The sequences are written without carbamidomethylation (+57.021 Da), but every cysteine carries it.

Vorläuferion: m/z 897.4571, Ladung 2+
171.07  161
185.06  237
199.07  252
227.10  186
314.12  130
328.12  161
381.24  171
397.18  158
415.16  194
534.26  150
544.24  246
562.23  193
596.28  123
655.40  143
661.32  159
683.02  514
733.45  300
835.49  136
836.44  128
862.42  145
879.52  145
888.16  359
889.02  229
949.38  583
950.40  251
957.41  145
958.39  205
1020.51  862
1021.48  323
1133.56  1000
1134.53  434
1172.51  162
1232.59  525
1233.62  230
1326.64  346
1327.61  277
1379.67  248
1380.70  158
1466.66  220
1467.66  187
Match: TPESFVLASEHNTPVR[+10.0083] (firm, 99%)
Elemental formula: C72[13C]6H122N18[15N]4O26
Theoretical neutral mass: 1792.8983 Da
Matched intensity: 75%
Bonds covered: 12 of 15
Protein match: Tyrosine-protein phosphatase non-receptor type 12 (PTPN12, Q05209)
Protein positions: 681-696
Order not shown by the fragments: T1-P2, N12-T13, P14-V15
Explained peaks: y10 (1133.56); y9 (1020.51); y8 (949.38); y11 (1232.59); y10 M+1 (1134.53); precursor-H2O^2 (888.16); y9 M+1 (1021.48); y6 (733.45); b2 (199.07); y8 M+1 (950.40); y12 (1379.67); b5-H2O (544.24); y1 (185.06); y11 M+1 (1233.62); y13 (1466.66); b4 (415.16); b5 (562.23); y13 M+1 (1467.66); y3 (381.24); b3 (328.12); a2 (171.07); b6 (661.32); y12 M+1 (1380.70); b4-H2O (397.18); a5 (534.26); y7 (862.42); y5 (596.28)

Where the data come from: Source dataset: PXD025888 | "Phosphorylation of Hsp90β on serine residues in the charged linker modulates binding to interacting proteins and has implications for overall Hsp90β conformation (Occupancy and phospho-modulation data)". Source species: Homo sapiens. The instrument in this experiment was Orbitrap Fusion. Fragments were measured at unit resolution, so match them within 0.5 m/z.